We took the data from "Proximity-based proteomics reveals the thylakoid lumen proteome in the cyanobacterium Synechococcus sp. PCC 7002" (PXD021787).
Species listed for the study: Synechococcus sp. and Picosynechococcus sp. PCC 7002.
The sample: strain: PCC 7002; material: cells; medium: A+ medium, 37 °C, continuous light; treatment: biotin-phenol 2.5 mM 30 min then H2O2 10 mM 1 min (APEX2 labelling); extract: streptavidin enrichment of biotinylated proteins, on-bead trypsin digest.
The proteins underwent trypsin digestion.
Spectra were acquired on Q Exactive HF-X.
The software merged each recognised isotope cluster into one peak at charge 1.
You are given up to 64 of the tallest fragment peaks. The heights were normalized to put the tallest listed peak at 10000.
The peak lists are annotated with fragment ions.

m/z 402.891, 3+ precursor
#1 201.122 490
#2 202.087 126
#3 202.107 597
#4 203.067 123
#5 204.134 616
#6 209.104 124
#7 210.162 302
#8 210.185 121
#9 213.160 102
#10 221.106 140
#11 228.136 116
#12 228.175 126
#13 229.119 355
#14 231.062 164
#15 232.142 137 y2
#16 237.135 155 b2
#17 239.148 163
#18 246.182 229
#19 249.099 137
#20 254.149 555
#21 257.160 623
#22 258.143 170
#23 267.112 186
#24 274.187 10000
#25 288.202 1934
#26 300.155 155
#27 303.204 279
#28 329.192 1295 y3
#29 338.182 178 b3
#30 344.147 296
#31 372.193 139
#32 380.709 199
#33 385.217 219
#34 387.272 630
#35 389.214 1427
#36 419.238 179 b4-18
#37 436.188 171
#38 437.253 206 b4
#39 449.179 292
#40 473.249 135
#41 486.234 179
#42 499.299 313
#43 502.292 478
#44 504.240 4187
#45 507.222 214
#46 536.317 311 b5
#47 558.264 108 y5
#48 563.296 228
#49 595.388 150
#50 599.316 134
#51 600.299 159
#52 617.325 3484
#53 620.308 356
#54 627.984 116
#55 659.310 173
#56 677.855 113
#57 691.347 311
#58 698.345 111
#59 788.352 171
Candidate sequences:
1. VHTVVINDPGR, 90%
Elemental formula: C52H87N17O16
Monoisotopic mass: 1205.6517 Da
Cleavages seen: 7 of 10
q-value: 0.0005
Observed mass: 1205.651 Da